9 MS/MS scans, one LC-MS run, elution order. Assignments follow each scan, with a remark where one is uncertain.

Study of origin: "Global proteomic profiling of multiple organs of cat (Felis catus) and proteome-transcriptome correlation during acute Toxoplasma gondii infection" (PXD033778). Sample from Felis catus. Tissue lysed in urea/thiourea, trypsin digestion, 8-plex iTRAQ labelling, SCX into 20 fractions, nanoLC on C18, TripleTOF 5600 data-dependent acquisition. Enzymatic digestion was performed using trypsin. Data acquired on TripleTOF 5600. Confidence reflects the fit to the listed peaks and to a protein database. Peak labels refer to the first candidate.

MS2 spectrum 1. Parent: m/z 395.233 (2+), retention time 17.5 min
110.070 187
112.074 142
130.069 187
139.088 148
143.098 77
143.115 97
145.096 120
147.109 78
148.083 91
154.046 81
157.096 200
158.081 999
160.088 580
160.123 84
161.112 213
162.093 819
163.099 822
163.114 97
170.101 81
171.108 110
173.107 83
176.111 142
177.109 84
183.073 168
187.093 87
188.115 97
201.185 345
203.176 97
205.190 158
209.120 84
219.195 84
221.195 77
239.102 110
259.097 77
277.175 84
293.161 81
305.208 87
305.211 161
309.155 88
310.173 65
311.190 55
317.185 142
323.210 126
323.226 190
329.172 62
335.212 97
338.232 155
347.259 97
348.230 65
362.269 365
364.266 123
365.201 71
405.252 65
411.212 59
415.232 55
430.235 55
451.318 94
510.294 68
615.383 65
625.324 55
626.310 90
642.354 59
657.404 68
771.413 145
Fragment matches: no assignments
Candidate peptides: not identified
Measured neutral mass: 788.451 Da

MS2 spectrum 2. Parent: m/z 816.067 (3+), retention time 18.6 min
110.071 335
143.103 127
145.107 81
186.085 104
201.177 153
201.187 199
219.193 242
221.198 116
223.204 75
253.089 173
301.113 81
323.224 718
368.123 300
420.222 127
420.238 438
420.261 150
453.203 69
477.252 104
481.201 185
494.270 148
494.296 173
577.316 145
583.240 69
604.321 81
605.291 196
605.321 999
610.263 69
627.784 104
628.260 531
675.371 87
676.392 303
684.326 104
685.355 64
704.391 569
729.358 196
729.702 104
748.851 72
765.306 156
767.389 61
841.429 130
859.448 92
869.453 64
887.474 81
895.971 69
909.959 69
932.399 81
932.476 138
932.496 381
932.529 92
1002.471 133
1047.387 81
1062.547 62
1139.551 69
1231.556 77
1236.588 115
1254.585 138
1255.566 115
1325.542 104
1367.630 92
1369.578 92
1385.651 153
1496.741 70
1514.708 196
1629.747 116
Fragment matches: no assignments
Candidate peptides: unknown
Measured neutral mass: 2445.179 Da

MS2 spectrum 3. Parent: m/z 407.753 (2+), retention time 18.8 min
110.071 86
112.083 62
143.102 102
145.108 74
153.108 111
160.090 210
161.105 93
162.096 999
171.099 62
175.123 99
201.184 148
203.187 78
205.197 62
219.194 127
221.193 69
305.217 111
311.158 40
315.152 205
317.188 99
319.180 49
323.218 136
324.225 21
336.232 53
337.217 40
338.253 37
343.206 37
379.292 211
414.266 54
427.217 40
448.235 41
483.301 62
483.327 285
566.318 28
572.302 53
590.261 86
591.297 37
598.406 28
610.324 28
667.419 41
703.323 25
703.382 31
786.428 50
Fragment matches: no assignments
Candidate peptides: no reliable match
Measured neutral mass: 813.491 Da

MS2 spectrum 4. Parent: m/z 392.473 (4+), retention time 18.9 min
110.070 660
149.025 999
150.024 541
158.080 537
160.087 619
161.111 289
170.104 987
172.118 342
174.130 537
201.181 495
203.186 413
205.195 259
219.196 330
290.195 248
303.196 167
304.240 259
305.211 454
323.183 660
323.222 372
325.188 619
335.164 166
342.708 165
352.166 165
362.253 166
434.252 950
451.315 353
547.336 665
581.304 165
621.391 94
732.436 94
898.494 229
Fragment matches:
451.32	y1
434.25	b1
547.34	b2
898.49	b5
110.07	imm. H
305.21	intact tag
Candidate peptides:
* (+304.21)-EIHVDAM(+15.99)K(+304.21) [very likely, 85%]
Organism: Felis catus | Measured neutral mass: 1565.863 Da

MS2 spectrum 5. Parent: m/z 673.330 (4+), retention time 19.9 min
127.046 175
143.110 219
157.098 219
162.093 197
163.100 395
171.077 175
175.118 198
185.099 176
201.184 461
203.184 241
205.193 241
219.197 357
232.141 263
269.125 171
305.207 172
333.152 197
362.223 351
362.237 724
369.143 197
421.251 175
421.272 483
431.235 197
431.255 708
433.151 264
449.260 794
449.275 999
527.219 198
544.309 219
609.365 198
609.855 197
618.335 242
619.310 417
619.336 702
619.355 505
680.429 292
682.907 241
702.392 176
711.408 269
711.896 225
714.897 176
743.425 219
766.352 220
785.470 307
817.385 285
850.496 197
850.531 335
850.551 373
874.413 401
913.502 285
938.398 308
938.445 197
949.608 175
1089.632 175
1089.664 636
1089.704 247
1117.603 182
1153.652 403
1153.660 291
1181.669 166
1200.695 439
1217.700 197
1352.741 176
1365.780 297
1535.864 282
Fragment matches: no assignments
Candidate peptides: no reliable match
Measured neutral mass: 2689.291 Da

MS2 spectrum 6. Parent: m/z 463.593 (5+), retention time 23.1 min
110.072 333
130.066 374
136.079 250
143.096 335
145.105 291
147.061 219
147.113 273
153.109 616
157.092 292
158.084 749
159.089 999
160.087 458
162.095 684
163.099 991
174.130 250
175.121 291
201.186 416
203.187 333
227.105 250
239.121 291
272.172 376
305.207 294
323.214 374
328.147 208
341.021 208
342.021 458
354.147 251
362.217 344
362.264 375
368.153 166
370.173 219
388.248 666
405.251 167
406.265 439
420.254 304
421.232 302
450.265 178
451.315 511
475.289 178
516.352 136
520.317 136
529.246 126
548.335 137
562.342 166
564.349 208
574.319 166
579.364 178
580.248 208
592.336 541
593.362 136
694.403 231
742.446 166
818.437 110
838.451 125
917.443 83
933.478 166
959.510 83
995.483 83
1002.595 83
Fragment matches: no assignments
Candidate peptides: no reliable match
Measured neutral mass: 2312.929 Da

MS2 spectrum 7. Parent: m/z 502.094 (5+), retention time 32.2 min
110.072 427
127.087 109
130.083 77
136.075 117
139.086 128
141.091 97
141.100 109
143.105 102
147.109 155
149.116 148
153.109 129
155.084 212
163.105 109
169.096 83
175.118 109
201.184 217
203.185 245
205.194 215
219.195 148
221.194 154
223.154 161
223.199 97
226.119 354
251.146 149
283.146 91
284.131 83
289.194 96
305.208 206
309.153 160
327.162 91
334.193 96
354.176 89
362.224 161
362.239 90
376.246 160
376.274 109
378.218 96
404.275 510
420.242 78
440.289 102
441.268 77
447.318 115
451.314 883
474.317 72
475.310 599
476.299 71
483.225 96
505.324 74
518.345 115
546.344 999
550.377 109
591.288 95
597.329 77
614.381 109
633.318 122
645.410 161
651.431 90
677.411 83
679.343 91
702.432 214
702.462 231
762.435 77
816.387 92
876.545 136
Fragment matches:
451.31	y1
550.38	y2
651.43	y3
876.55	y5
404.28	b1
475.31	b2
546.34	b3
645.41	b4
702.43	b5
376.27	a1
447.32	a2
518.35	a3
309.15	int(PQT-H2O)
327.16	int(PQT)
110.07	imm. H
305.21	intact tag
Candidate peptides:
* (+304.21)-VAAVGPAGAGEPVHLPQTVK(+304.21) [very likely, 90%]
Organism: Felis catus | Measured neutral mass: 2505.434 Da

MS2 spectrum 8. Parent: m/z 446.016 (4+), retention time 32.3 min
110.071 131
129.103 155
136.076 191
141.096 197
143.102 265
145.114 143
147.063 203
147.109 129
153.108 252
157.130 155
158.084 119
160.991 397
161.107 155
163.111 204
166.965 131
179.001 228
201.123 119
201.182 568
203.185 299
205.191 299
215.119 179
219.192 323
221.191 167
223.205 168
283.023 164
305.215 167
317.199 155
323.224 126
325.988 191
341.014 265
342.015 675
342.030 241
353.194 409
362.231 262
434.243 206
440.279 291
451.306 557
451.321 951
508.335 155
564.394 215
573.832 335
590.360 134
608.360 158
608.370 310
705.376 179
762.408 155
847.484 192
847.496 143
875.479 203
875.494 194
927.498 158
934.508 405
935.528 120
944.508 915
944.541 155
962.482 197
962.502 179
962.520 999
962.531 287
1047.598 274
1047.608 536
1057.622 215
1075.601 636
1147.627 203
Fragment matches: no assignments
Candidate peptides: none found
Measured neutral mass: 1780.035 Da

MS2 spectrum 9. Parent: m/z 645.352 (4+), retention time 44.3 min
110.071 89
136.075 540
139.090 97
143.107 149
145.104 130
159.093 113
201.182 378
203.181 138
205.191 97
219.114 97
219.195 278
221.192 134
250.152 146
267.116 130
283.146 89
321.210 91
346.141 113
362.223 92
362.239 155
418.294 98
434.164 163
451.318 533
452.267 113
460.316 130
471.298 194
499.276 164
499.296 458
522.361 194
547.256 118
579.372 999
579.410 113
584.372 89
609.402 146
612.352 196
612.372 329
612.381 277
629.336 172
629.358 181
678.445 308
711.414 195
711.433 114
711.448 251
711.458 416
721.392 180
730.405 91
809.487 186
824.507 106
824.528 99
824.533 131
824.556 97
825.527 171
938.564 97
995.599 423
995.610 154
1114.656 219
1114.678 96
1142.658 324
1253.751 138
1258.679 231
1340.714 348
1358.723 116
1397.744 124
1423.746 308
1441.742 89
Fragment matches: no assignments
Candidate peptides: unidentified
Measured neutral mass: 2577.379 Da